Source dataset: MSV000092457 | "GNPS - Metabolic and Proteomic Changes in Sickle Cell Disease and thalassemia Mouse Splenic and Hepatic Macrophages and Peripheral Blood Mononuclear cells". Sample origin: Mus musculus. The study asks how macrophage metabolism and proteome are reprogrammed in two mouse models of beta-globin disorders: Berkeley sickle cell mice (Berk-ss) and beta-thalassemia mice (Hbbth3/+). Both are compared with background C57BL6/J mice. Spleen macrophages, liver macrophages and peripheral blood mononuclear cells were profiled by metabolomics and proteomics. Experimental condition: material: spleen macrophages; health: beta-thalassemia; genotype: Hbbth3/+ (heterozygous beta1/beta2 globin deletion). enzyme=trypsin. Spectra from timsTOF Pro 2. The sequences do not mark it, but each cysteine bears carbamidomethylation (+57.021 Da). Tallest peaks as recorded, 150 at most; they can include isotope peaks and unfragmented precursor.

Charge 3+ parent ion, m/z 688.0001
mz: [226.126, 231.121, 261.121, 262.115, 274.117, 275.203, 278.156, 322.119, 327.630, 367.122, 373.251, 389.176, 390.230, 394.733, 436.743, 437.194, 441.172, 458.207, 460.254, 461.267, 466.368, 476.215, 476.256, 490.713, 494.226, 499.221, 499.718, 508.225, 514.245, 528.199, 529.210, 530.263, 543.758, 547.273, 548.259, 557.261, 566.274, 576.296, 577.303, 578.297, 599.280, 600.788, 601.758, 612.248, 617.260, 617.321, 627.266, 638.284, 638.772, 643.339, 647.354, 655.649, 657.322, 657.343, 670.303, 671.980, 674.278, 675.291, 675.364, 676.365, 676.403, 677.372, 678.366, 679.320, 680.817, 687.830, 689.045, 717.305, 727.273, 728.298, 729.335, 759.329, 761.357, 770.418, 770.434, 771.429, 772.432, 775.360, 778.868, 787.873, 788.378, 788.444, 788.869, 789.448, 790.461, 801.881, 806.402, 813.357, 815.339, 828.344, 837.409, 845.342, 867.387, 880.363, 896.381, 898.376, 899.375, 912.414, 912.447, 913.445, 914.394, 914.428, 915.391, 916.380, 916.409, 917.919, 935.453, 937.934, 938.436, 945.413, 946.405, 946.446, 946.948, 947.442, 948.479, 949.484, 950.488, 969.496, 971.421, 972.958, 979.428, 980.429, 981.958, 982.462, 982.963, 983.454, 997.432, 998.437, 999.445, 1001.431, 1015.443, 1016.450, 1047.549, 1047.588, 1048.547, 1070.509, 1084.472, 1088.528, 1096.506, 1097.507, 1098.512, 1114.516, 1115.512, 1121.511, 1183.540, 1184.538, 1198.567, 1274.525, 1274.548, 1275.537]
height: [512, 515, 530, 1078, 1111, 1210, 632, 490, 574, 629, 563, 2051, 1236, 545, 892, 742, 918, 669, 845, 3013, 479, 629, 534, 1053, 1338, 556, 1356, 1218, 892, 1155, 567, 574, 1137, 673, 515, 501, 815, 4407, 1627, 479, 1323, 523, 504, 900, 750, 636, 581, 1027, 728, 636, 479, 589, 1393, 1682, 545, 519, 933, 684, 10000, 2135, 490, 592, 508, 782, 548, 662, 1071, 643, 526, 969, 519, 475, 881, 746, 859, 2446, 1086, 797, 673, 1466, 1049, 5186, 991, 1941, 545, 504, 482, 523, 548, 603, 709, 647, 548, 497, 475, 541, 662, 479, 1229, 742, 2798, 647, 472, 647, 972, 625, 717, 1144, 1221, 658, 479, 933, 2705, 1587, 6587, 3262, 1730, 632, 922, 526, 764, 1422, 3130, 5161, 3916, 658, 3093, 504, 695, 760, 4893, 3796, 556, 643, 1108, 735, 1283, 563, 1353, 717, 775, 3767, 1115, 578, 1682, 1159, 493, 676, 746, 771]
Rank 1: VAW(+31.99)VSHDSTVCLVDADKK
Certainty: probable, 90%
Modifications: dioxidation on W3
Molecular formula: C88H140N24O31S
Calculated monoisotopic mass: 2060.9837 Da
Bond coverage: 13 of 17
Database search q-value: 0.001
Stretches of unproven order: S5-S8
Fragment annotation: y2 (275.20), b3 (389.18), y3 (390.23), y7++ (394.73), internal HDST (441.17), y4 (461.27), internal AW(+31.99)VS (476.22), b9-H2O++ (499.22), b9++ (508.23), b5-H2O (557.26), y5 (576.30), y5 M+1 (577.30), y6-H2O (657.34), y6 (675.36), y6 M+1 (676.37), y6 M+2 (677.37), y7-H2O (770.43), y7-NH3 (771.43), y7-NH3 M+1 (772.43), y14-H2O++ (778.87), y14++ (787.87), y14++ M+1 (788.38), y7 (788.44), y7 M+1 (789.45), y15++ (837.41), b8-H2O (896.38), b8 (914.39), b8 M+1 (915.39), y16-NH3++ (937.93), y16-NH3++ M+1 (938.44), y16++ (946.45), y8 (948.48), y8 M+1 (949.48), y8 M+2 (950.49), y17-H2O++ (972.96), y17++ (981.96), y17++ M+1 (982.46), y17++ M+2 (982.96), b9-H2O (997.43), b9-H2O M+1 (998.44), b9 (1015.44), b9 M+1 (1016.45), y9 (1047.55), b10-H2O (1096.51), b10-H2O M+1 (1097.51), b10-H2O M+2 (1098.51), b10 (1114.52), b10 M+1 (1115.51), b11 (1274.55)